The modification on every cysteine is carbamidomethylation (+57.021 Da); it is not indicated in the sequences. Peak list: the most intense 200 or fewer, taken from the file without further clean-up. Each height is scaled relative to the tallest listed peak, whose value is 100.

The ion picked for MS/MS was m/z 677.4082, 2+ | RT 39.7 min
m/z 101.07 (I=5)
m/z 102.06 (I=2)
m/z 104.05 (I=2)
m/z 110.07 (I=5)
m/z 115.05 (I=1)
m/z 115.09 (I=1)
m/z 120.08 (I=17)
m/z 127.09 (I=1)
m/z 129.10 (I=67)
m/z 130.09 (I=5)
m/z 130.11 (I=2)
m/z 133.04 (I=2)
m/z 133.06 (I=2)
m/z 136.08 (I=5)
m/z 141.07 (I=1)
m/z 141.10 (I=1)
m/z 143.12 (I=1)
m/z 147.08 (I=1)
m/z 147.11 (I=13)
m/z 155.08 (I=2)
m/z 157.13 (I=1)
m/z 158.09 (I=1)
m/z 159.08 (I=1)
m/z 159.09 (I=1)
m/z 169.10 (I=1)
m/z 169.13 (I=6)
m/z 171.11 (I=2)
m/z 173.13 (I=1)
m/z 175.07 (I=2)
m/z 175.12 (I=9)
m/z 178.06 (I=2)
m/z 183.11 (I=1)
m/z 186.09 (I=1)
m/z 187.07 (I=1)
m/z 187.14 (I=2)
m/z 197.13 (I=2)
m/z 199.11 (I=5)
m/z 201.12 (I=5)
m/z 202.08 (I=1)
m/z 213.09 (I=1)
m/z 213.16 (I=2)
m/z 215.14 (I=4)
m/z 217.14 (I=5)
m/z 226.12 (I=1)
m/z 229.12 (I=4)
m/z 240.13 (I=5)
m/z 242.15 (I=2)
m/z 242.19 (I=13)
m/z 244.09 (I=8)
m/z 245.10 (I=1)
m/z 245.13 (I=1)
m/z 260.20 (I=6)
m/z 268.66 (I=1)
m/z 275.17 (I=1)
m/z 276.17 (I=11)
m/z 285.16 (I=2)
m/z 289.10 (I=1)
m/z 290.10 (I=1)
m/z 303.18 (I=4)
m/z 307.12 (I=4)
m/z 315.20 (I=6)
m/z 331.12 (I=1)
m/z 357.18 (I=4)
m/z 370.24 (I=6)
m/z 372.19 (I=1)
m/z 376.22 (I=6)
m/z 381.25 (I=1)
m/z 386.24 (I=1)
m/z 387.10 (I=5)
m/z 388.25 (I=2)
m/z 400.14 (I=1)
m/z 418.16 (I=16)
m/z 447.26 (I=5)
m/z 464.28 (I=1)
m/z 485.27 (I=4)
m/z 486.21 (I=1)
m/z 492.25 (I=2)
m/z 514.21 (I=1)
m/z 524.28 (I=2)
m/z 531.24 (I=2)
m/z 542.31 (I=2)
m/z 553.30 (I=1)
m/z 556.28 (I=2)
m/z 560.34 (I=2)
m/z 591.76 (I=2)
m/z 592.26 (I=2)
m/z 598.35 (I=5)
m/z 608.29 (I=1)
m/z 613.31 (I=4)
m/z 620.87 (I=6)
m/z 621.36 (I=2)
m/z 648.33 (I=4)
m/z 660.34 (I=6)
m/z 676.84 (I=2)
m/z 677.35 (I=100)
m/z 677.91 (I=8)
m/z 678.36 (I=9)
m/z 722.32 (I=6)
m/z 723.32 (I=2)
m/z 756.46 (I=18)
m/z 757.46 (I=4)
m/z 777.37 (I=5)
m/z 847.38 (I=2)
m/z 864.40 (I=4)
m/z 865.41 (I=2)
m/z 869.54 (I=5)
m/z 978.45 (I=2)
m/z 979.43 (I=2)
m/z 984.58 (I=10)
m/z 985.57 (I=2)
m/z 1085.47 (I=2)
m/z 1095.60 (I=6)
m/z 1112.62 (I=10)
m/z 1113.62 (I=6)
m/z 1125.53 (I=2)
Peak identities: y1 = 147.11; y2 = 275.17; y3 = 376.22; y4 = 447.26; y5 = 560.34; y7 = 756.46; y8 = 869.54; y9 = 984.58; y10 = 1112.62; y11 2+ = 620.87; b2 = 242.19; b3 = 370.24; b4 = 485.27; b5 = 598.35; y1-H2O = 129.10; y1-NH3 = 130.09; y10-NH3 = 1095.60; int QDL = 357.18; int PVLA = 381.25; imm. Q = 101.07; y1-H2O M+1 = 130.11; y7 M+1 = 757.46; y10 M+1 = 1113.62
Shortlist:
1. LKQDLPVLATQK, 0.99
Formula: C61H108N16O18; Calculated mass: 1352.8028 Da; Explained intensity: 35%; Backbone bonds with an ion: 10 of 11; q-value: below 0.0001; Species: Myxococcus xanthus

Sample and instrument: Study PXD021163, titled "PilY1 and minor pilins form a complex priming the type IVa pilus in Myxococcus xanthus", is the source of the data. The sample originates from Myxococcus xanthus DK 1622. Experimental condition: strain: DK1622 derivative. The digesting enzyme was trypsin. Instrument of acquisition: Q Exactive.